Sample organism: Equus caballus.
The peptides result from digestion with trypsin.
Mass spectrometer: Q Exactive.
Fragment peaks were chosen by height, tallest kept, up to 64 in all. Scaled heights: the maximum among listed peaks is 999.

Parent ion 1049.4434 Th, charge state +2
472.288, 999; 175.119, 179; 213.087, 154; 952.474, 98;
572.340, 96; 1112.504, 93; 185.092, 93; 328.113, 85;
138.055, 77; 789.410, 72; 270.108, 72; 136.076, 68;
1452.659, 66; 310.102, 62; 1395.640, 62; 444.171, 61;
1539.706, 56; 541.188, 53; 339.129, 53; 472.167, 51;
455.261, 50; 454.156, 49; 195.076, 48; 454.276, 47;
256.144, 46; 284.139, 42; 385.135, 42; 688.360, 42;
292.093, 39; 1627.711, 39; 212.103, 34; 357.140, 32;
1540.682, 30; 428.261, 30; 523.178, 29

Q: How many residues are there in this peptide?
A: A total of 19 residues.

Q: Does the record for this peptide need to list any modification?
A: The answer is yes: deamidation on N1 and carbamidomethylation on C11.

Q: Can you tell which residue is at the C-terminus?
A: Arginine, R.

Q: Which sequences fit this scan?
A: N[+0.9840]PDGSSSGPWC[+57.0215]YTTDPTVR
P(correct): 0.98
Alternative assignments: n/a

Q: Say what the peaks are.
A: 136.08 -> immonium Y, 175.12 -> y1, 185.09 -> a2, 195.08 -> b2-H2O, 213.09 -> b2, 256.14 -> internal PW-CO, 270.11 -> internal PDG, 284.14 -> internal PW, 310.10 -> b3-H2O, 328.11 -> b3, 357.14 -> a4, 385.14 -> b4, 444.17 -> a5, 454.16 -> b5-H2O, 454.28 -> y4-H2O, 455.26 -> y4-NH3, 472.17 -> b5, 472.29 -> y4, 541.19 -> b6-H2O, 688.36 -> y6, 789.41 -> y7, 952.47 -> y8, 1112.50 -> y9, 1395.64 -> y11, 1452.66 -> y12

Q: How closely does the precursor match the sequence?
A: The calculated m/z comes out at 1049.4446, for an error of -1.1 ppm.

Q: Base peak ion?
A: The peak at m/z 472.288 is assigned to y4, which represents the last 4 residues (PTVR), charge 1+.

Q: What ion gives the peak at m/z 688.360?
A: m/z 688.360 is assigned as y6, that is, the last 6 residues (TDPTVR), charge 1+.